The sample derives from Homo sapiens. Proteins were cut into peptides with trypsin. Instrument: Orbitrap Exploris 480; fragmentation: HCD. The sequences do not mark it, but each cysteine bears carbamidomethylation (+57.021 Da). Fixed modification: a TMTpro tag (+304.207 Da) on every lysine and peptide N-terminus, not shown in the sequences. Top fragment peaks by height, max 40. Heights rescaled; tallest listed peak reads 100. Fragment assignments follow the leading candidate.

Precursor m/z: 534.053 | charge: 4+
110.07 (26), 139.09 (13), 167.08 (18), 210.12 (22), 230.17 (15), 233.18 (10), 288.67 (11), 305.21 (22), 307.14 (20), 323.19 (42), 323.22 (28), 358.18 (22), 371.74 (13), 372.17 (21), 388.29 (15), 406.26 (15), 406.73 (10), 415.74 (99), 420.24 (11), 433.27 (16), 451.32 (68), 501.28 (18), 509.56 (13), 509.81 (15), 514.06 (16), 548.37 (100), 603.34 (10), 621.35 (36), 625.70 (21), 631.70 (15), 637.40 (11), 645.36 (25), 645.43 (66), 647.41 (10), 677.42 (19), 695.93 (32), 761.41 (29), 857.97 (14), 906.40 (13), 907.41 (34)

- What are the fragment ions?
  b2^2 (288.67), intact tag (305.21), b3-98^2 (323.19), b3^2 (372.17), b1 (420.24), y1 (451.32), precursor-98^4 (509.56), precursor-98^4 M+1 (509.81), b3-98 (645.36), y6^2 (647.41), y3 (677.42), y7^2 (695.93)

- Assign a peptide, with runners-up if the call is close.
  - DRS[Phospho]PPKSPEK (almost certain, 98%)

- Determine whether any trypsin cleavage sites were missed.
  It contains 2, located after R2 and K6.

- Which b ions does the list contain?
  b1, b2 and b3.

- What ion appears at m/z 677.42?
  That peak, m/z 677.42, is y3: the last 3 residues (PEK), charge 1+.

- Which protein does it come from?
  Serine/arginine repetitive matrix protein 2 (SRRM2, Q9UQ35), residues 402 to 411.